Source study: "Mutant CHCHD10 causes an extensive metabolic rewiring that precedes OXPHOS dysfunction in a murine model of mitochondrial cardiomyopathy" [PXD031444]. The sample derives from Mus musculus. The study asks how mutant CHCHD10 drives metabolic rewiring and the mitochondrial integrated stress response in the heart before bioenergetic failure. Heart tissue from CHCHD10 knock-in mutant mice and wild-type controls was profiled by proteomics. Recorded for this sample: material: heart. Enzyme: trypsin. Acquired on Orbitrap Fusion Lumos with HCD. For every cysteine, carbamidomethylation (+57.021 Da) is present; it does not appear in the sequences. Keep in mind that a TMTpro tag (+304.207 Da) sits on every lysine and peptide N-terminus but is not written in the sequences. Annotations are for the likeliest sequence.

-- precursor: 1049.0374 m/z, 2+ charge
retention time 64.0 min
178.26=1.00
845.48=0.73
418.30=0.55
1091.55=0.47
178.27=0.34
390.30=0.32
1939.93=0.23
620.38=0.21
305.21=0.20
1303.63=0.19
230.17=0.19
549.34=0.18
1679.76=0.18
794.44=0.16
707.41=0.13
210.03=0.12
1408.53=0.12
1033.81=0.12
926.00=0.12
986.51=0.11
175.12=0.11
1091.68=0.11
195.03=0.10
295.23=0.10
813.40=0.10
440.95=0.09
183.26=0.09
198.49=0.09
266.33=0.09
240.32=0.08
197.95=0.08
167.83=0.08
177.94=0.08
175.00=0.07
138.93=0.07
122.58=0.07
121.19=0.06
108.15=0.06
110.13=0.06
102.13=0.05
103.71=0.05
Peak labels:
175.12,y1
845.48,y8
1091.55,y10
1303.63,y12
1679.76,y16
418.30,b1
549.34,b2
620.38,b3
707.41,b4
794.44,b5
390.30,a1
305.21,tag ion
Interpretation: IMASSPDMDQATVSALR
Assignment confidence: 0.99
Backbone bonds with an ion: 8 of 16
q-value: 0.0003
Neutral mass: 2096.060 Da
Order taken from the database: P6-D7, M8-D9, Q10-L16